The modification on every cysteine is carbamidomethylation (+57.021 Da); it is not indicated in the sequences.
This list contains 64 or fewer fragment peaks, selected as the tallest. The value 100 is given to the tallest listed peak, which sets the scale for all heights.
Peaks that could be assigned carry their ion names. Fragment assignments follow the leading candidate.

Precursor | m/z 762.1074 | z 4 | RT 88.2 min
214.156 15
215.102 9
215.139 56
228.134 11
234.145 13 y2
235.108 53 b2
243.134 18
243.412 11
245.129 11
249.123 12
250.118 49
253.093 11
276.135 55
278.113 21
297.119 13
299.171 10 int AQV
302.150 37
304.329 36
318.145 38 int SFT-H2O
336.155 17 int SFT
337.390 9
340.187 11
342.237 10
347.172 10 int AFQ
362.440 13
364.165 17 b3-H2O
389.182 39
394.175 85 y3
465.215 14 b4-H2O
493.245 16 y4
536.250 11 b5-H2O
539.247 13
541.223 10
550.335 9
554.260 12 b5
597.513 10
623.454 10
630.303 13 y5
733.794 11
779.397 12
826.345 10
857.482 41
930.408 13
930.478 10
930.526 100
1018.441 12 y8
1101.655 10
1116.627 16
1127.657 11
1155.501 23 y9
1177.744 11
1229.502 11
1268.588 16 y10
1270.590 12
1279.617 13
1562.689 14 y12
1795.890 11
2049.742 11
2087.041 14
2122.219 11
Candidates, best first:
1. FSFTAFQIENAQVMYLHCEVHVCSK (good)
Elemental formula: C136H201N35O39S3; Calculated mass: 3044.3983 Da; Error: +0.7 ppm; Share of listed intensity explained: 31%; Cleavages seen: 10 of 24; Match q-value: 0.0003

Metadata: Peptides were produced with trypsin as the protease. The instrument used was Q Exactive.